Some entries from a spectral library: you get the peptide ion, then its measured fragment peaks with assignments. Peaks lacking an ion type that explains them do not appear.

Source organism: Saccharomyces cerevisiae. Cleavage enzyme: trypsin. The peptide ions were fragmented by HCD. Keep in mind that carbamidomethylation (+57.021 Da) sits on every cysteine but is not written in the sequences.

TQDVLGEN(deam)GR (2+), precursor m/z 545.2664
84.045[10.6] <E-H2O immonium>, 86.098[23.0] <L/I immonium>, 101.072[6.2] <Q immonium>,
102.056[3.8] <E immonium>, 158.095[2.8] <y1-NH3>, 171.115[4.5] <int LG>,
175.122[10.6] <y1>, 187.111[3.6] <int DV-CO>, 202.121[3.5] <a2>,
212.107[9.0] <b2-H2O>, 213.091[3.2] <b2-NH3>, 215.106[3.8] <int DV>,
216.101[2.6] <int QD-CO>, 230.117[65.6] <b2>, 232.144[90.9] <y2>,
244.097[10.0] <int QD>, 327.136[7.8] <b3-H2O>, 328.120[13.1] <b3-NH3>,
329.162[5.8] <y3-H2O>, 330.147[4.2] <y3-NH3>, 343.167[4.1] <int QDV>,
345.147[74.9] <b3>, 347.174[27.2] <y3>, 416.221[14.0] <a4>,
426.206[2.8] <b4-H2O>, 427.190[4.3] <b4-NH3>, 444.217[14.1] <b4>,
476.218[7.5] <y4>, 485.742[8.4] <y9-H2O^2>, 516.215[3.4] <y5-NH3>,
533.241[77.3] <y5>, 646.327[70.4] <y6>, 745.397[27.4] <y7>,
860.430[100.0] <y8>, 971.460[4.9] <y9-NH3>
Certainty: 99%

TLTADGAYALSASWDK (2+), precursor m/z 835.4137
129.103[8.6] <y1-H2O>, 130.087[4.2] <y1-NH3>, 136.077[10.7] <Y immonium>,
145.098[11.1] <int TA-CO>, 147.114[8.0] <y1>, 155.083[2.6] <int TA-H2O>,
159.093[5.2] <W immonium>, 173.093[9.5] <int TA>, 173.130[3.6] <int LS-CO>,
187.146[100.0] <a2>, 197.130[3.9] <b2-H2O>, 201.125[6.0] <int LS>,
215.141[60.6] <b2>, 235.109[3.5] <int AY>, 244.095[8.2] <int ADG>,
246.126[3.5] <int SW-CO>, 254.152[4.4] <int ALS-H2O>, 256.109[2.7] <int SW-H2O>,
262.142[9.1] <y2>, 272.163[3.8] <int ALS>, 274.121[7.1] <int SW>,
288.121[14.1] <int TAD>, 298.179[20.5] <b3-H2O>, 315.133[4.1] <int ADGA>,
316.190[17.2] <b3>, 345.144[3.6] <int TADG>, 369.217[9.5] <b4-H2O>,
387.227[2.5] <b4>, 401.207[2.6] <int LTAD>, 407.161[4.0] <int DGAY>,
448.223[13.0] <y3>, 484.246[6.5] <b5-H2O>, 502.255[3.4] <b5>,
517.245[2.3] <y4-H2O>, 535.256[20.9] <y4>, 541.268[9.6] <b6-H2O>,
559.282[2.3] <b6>, 606.293[14.4] <y5>, 612.304[8.8] <b7-H2O>,
693.326[38.5] <y6>, 719.840[3.3] <y14-NH3^2>, 775.369[3.9] <b8-H2O>,
776.383[2.4] <y15-NH3^2>, 806.411[24.0] <y7>, 826.409[6.9] <p-H2O^2>,
846.407[3.0] <b9-H2O>, 877.448[33.7] <y8>, 1040.512[40.1] <y9>,
1111.550[11.5] <y10>, 1168.572[32.1] <y11>, 1283.600[31.8] <y12>,
1354.636[17.8] <y13>, 1437.678[4.0] <y14-H2O>, 1455.685[24.8] <y14>
Certainty: 99%

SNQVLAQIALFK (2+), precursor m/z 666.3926
101.072[40.9] <Q immonium>, 120.082[100.0] <F immonium>, 129.103[14.4] <y1-H2O>,
130.087[16.9] <y1-NH3>, 147.114[31.8] <y1>, 202.084[29.0] <b2>,
294.184[18.8] <y2>, 313.117[24.3] <b3-NH3>, 313.190[10.2] <int LAQ>,
330.144[61.7] <b3>, 407.269[12.4] <y3>, 412.187[10.3] <b4-NH3>,
429.214[20.1] <b4>, 478.307[18.7] <y4>, 591.392[12.8] <y5>,
719.452[16.8] <y6>, 790.490[45.6] <y7>, 903.574[77.2] <y8>,
1002.643[33.0] <y9>
Certainty: 99%